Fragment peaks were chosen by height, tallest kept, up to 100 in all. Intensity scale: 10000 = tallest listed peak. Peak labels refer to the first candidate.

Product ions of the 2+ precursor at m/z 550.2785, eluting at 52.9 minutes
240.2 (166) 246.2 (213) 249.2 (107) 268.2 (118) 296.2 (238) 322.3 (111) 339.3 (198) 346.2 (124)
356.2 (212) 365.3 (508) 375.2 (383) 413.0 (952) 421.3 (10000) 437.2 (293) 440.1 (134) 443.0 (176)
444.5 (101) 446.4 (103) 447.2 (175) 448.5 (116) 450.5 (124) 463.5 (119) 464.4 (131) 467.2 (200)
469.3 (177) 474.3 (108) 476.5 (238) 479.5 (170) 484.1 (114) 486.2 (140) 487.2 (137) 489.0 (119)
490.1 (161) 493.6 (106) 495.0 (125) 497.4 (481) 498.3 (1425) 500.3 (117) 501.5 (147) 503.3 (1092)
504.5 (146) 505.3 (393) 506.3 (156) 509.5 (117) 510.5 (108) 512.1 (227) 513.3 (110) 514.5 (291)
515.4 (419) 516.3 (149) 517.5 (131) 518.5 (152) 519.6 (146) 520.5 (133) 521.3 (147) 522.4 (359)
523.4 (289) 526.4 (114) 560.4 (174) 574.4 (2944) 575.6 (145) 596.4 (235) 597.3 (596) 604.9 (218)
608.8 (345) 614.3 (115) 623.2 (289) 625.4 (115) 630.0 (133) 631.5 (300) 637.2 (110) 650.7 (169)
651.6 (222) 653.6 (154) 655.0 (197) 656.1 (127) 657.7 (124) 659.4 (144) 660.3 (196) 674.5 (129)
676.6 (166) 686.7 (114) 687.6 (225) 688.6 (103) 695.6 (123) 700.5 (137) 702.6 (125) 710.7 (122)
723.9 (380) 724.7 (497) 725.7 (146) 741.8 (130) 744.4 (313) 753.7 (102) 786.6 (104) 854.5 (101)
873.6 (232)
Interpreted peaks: y2 = 246.2 | b3 = 356.2 | y3 = 375.2 | b4 or y8-NH3^2 = 413.0 | y8^2 = 421.3 | a5 = 498.3 | y4 = 503.3 | y4 13C = 504.5 | y5 = 574.4 | b6 = 597.3 | y7 = 744.4
Candidates, best first: {"(pyro)-QFPGLAQEAR": 0.99}
Modified residues: cyclisation to pyroglutamate on the N-terminus
Formula: C49H74N14O15
Theoretical neutral mass: 1098.5458 Da
Explained intensity: 54%
Cleavages seen: 6 of 9
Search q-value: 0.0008
Precursor neutral mass: 1098.542 Da
Order not shown by the fragments: Q1-F2, G4-L5, A9-R10

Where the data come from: Species in the dataset: Mus musculus and Rattus norvegicus. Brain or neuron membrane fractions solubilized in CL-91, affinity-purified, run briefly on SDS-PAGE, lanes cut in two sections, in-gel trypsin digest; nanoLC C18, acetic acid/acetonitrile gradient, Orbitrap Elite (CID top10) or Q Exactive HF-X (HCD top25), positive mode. Conditions of this sample: material: brain membrane fraction; treatment: affinity purification with anti-CAC1A; method: Orbitrap Elite, CID top10. Digestion of the proteins employed trypsin. Fragmented using CID. Low-resolution MS/MS; allow 0.5 m/z on fragment masses.